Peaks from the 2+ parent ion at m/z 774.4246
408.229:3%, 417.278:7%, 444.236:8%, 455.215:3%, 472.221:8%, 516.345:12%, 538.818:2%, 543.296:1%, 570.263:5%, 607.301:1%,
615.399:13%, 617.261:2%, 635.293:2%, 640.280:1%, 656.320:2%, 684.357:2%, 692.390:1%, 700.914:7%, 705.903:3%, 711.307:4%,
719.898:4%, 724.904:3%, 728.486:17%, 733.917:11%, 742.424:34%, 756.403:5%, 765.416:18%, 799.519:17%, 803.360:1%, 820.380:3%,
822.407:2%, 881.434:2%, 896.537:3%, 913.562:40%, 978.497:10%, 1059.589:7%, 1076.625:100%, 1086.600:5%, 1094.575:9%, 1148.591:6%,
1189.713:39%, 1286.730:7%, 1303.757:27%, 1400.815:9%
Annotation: {"408.229": "b4-CH4SO", "472.221": "b4", "538.818": "y9²⁺", "615.399": "y5", "635.293": "b5", "692.390": "y12-NH3²⁺", "700.914": "y12²⁺", "728.486": "y6", "742.424": "precursor-CH4SO²⁺", "765.416": "precursor-H2O²⁺", "799.519": "y7", "803.360": "b7-NH3", "820.380": "b7", "896.537": "y8-NH3", "913.562": "y8", "1059.589": "y9-NH3", "1076.625": "y9", "1189.713": "y10", "1286.730": "y11-NH3", "1303.757": "y11", "1400.815": "y12"}
Sequence: M(ox)PNIYNALVVK(cam)GR (confidence 0.70)

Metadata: Organism: Arabidopsis thaliana. Sample conditions: strain: Col-0; time: 2.5 weeks growth; medium: soil, 16 hour photoperiod. The enzyme used for digestion was trypsin. What were the spectra measured on? Q Exactive.